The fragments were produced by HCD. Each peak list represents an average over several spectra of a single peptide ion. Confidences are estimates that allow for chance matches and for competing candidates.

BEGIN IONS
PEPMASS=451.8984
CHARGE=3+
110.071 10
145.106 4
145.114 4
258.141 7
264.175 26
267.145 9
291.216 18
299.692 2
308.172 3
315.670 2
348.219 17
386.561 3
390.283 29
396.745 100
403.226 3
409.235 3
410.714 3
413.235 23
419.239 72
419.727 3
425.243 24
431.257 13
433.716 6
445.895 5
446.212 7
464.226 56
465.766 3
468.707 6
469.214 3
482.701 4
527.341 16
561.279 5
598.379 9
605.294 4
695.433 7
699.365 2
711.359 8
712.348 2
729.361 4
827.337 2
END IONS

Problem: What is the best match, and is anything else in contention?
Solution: [+144.1021]-YSS[+79.9663]PPAHVK[+144.1021], 0.95

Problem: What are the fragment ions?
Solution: 396.745 (y6^2), 419.239 (precursor-98^3), 464.226 (b3-98), 390.283 (y2), 264.175 (y3^2), 291.216 (y1), 348.219 (y5^2), 527.341 (y3), 431.257 (y7-98^2), 110.071 (immonium H), 598.379 (y4), 695.433 (y5), 433.716 (b7-98^2), 445.895 (precursor-18^3), 561.279 (b4-98), 482.701 (b7^2), 729.361 (b6-98), 145.106 (whole tag), 308.172 (b1), 299.692 (y4^2), 827.337 (b6)

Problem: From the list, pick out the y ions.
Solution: y1, y2, y3, y4, y5 and y6.